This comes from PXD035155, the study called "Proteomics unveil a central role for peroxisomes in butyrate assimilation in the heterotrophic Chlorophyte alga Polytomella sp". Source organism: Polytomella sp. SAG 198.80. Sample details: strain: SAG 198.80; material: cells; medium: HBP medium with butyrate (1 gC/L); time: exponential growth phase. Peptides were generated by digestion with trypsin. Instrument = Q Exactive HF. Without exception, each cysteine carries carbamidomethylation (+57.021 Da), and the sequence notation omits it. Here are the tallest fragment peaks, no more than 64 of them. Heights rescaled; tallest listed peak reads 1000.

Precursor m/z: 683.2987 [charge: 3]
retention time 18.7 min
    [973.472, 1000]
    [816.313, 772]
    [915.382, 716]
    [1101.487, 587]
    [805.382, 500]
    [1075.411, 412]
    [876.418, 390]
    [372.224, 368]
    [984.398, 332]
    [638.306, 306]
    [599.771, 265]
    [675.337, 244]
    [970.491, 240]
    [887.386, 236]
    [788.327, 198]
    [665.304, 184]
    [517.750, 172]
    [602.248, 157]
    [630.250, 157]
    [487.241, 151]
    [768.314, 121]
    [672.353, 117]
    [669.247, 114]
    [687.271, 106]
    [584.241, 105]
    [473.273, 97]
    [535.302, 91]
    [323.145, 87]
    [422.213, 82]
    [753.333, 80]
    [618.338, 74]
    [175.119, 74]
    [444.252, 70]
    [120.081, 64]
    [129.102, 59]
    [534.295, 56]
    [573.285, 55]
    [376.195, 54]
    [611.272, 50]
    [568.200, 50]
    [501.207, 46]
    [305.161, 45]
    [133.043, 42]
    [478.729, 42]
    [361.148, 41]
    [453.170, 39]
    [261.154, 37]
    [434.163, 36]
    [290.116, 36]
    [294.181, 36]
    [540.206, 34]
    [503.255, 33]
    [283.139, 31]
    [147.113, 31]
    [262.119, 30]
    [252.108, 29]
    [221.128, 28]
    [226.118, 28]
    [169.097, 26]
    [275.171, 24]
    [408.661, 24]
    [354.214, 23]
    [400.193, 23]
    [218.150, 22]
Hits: {"FTDEHGEVCPANW[+31.9898]TPGAK": "85%"}
Mods: dioxidation on W13
Calculated monoisotopic mass: 2046.8742 Da
Matched intensity: 56%
Bonds covered: 12 of 17
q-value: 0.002
Residues the ladder does not order: F1-H5, N12-W13
Fragment annotation:
    [973.472, 1000] <y9>
    [816.313, 772] <b7>
    [915.382, 716] <b8>
    [1101.487, 587] <unassigned>
    [805.382, 500] <y7>
    [1075.411, 412] <b9>
    [876.418, 390] <y8>
    [372.224, 368] <y4>
    [984.398, 332] <unassigned>
    [638.306, 306] <unassigned>
    [599.771, 265] <unassigned>
    [675.337, 244] <unassigned>
    [970.491, 240] <unassigned>
    [887.386, 236] <a8>
    [788.327, 198] <unassigned>
    [665.304, 184] <unassigned>
    [517.750, 172] <unassigned>
    [602.248, 157] <unassigned>
    [630.250, 157] <b5>
    [487.241, 151] <y9++>
    [768.314, 121] <unassigned>
    [672.353, 117] <unassigned>
    [669.247, 114] <unassigned>
    [687.271, 106] <b6>
    [584.241, 105] <unassigned>
    [473.273, 97] <y5>
    [535.302, 91] <unassigned>
    [323.145, 87] <unassigned>
    [422.213, 82] <unassigned>
    [753.333, 80] <unassigned>
    [618.338, 74] <unassigned>
    [175.119, 74] <unassigned>
    [444.252, 70] <unassigned>
    [120.081, 64] <immonium F>
    [129.102, 59] <y1-H2O>
    [534.295, 56] <unassigned>
    [573.285, 55] <unassigned>
    [376.195, 54] <unassigned>
    [611.272, 50] <unassigned>
    [568.200, 50] <unassigned>
    [501.207, 46] <internal-PANW[+31.9898]>
    [305.161, 45] <unassigned>
    [133.043, 42] <immonium C(cam)>
    [478.729, 42] <y9-NH3++>
    [361.148, 41] <unassigned>
    [453.170, 39] <internal-EHGE>
    [261.154, 37] <unassigned>
    [434.163, 36] <internal-NW[+31.9898]T>
    [290.116, 36] <unassigned>
    [294.181, 36] <unassigned>
    [540.206, 34] <unassigned>
    [503.255, 33] <unassigned>
    [283.139, 31] <internal-PAN>
    [147.113, 31] <y1>
    [262.119, 30] <unassigned>
    [252.108, 29] <unassigned>
    [221.128, 28] <a2>
    [226.118, 28] <internal-PGA>
    [169.097, 26] <internal-PA>
    [275.171, 24] <y3>
    [408.661, 24] <b7++>
    [354.214, 23] <y4-H2O>
    [400.193, 23] <unassigned>
    [218.150, 22] <y2>